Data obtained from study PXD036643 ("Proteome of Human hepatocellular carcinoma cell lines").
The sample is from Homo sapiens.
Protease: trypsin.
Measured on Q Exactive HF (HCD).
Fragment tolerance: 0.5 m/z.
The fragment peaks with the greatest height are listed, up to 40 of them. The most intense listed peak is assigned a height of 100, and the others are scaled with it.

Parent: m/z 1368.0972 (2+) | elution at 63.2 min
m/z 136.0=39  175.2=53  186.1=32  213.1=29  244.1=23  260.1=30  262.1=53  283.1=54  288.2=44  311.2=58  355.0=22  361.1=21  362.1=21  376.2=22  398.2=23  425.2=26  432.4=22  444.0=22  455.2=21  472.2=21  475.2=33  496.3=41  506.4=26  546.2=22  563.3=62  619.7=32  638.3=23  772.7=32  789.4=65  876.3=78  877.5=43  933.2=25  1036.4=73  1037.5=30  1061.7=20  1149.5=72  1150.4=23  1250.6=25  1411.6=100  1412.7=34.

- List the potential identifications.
  YFNAGQTC[Carbamidomethyl]VAPDYVLC[Carbamidomethyl]SPEMQER
Probability: 0.99

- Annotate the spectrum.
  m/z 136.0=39 [n/a]  175.2=53 [y1]  186.1=32 [n/a]  213.1=29 [n/a]  244.1=23 [n/a]  260.1=30 [n/a]  262.1=53 [n/a]  283.1=54 [a2]  288.2=44 [n/a]  311.2=58 [b2]  355.0=22 [n/a]  361.1=21 [n/a]  362.1=21 [n/a]  376.2=22 [n/a]  398.2=23 [n/a]  425.2=26 [b3]  432.4=22 [y3]  444.0=22 [n/a]  455.2=21 [n/a]  472.2=21 [n/a]  475.2=33 [n/a]  496.3=41 [b4]  506.4=26 [n/a]  546.2=22 [y4-NH3]  563.3=62 [y4]  619.7=32 [n/a]  638.3=23 [n/a]  772.7=32 [n/a]  789.4=65 [y6]  876.3=78 [y7]  877.5=43 [y7 M+1]  933.2=25 [n/a]  1036.4=73 [y8]  1037.5=30 [y8 M+1]  1061.7=20 [n/a]  1149.5=72 [y9]  1150.4=23 [y9 M+1]  1250.6=25 [n/a]  1411.6=100 [y11]  1412.7=34 [y11 M+1].